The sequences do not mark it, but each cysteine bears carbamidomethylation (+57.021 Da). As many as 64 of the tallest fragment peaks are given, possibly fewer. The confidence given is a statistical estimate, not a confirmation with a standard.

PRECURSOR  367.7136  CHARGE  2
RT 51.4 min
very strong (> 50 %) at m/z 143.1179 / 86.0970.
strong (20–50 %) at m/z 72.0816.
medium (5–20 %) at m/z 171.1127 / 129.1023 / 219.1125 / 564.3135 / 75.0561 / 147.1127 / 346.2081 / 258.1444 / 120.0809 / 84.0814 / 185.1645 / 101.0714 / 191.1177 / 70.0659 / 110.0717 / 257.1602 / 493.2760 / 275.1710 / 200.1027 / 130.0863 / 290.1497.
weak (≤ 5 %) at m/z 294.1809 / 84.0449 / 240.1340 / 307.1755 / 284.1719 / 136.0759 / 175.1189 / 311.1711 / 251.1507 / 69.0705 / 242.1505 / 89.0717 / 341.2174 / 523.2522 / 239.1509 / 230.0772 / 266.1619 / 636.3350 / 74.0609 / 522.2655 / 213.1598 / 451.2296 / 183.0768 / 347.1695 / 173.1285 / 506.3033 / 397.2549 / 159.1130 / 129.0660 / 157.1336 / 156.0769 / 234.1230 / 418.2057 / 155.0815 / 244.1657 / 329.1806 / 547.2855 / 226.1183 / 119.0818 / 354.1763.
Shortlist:
  GIAFAQK - 0.65
  GLAFAQK - 0.30
Mass alone cannot separate the I and L versions.
Assignments (best match):
* 147.11 = y1 +K
* 275.17 = y2 +Q
* 346.21 = y3 +A
* 493.28 = y4 +F
* 564.31 = y5 +A
* 171.11 = b2 +GI
* 242.15 = b3 +A
* 129.10 = y1-H2O
* 130.09 = y1-NH3
* 257.16 = y2-H2O
* 258.14 = y2-NH3
* 329.18 = y3-NH3
* 547.29 = y5-NH3
* 143.12 = a2
* 191.12 = internal AF-CO
* 200.10 = internal AQ
* 219.11 = internal AF
* 290.15 = internal AFA
* 347.17 = internal FAQ
* 418.21 = internal AFAQ
* 84.04 = immonium Q-NH3
* 84.08 = immonium K-NH3
* 86.10 = immonium L/I
* 101.07 = immonium Q
* 120.08 = immonium F

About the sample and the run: The sample was obtained from Glycine max. Recorded for this sample: material: leaf; setting: growth chamber, vermiculite; time: 28 days after planting. Proteins were cut into peptides with trypsin. The experiment used Q Exactive HF as its mass spectrometer.